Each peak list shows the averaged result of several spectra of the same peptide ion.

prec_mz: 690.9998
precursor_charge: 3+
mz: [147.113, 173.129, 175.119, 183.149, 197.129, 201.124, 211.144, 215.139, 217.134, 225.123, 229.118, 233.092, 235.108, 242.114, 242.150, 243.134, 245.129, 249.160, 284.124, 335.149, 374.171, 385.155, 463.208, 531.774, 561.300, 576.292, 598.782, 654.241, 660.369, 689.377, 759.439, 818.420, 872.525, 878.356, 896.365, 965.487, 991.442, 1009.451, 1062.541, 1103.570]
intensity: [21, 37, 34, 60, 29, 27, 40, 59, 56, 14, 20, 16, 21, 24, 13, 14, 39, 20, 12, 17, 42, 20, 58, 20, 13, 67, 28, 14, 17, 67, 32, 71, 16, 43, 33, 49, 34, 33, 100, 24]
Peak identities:
ion	m/z
y1 +R	175.119
y2 +C[Carbamidomethyl]	335.149
y3 +Q	463.208
y4 +I	576.292
y5 +L	689.377
y6 +E	818.420
y7 +F	965.487
y8 +P	1062.541
y8++	531.774
b2 +EL	243.134
b7	896.365
b8 +I	1009.451
b2-H2O	225.123
b3-H2O	385.155
b7-H2O	878.356
b8-H2O	991.442
a2	215.139
IP-CO internal	183.149
IP internal	211.144
PF-CO internal	217.134
IQ internal	242.150
PF internal	245.129
PFE internal	374.171
Peptide: ELC[Carbamidomethyl]QNHNIPFELIQC[Carbamidomethyl]R (secure, 99%)
Modifications: carbamidomethylation on C3 and carbamidomethylation on C15 | Molecular formula: C88H139N27O27S2 | Share of listed intensity explained: 73% | Order not shown by the fragments: E1-L2, C3-N7

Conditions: The sample was obtained from Escherichia coli. Fragmented by HCD.